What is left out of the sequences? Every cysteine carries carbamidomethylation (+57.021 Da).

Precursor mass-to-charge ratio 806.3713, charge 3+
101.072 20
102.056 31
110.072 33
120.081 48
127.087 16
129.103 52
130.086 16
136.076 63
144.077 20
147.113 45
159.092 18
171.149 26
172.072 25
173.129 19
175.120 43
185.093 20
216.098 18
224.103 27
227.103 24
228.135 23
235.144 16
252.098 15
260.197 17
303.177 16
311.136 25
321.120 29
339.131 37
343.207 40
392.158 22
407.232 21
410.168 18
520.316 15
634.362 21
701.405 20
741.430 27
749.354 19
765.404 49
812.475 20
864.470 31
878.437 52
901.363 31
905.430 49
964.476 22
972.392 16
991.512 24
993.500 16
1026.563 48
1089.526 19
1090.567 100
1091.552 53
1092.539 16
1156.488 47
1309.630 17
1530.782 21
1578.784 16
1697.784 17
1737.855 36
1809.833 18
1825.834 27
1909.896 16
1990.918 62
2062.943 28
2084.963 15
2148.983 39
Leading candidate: NGPSAFQQHMNDPEVMNLM(ox)LK (99%)
Modifications: oxidation on M19; Molecular formula: C102H161N29O33S3; Theoretical neutral mass: 2416.0974 Da; Intensity explained: 47%; Cleavages seen: 12 of 20
Explained peaks: 101.072 -> immonium Q, 102.056 -> immonium E, 110.072 -> immonium H, 120.081 -> immonium F, 129.103 -> y1-H2O, 130.086 -> y1-NH3, 144.077 -> a2, 147.113 -> y1, 172.072 -> b2, 252.098 -> b3-NH3, 260.197 -> y2, 339.131 -> b4-NH3, 407.232 -> y3, 410.168 -> b5-NH3, 520.316 -> y4, 634.362 -> y5, 701.405 -> y6-CH4SO, 749.354 -> y19³⁺, 765.404 -> y6, 864.470 -> y7, 993.500 -> y8, 1026.563 -> y9-CH4SO, 1090.567 -> y9, 1697.784 -> y14-H2O, 1825.834 -> y15-H2O, 1990.918 -> y16, 2148.983 -> y18

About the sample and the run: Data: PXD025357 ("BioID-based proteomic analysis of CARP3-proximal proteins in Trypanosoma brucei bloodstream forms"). Sample source (organism): Trypanosoma brucei. Experimental condition: material: cells; time: bloodstream form. The protein sample was treated with trypsin for digestion. Instrument used: Q Exactive. Charge deconvolution was applied to those fragments whose charge was readable.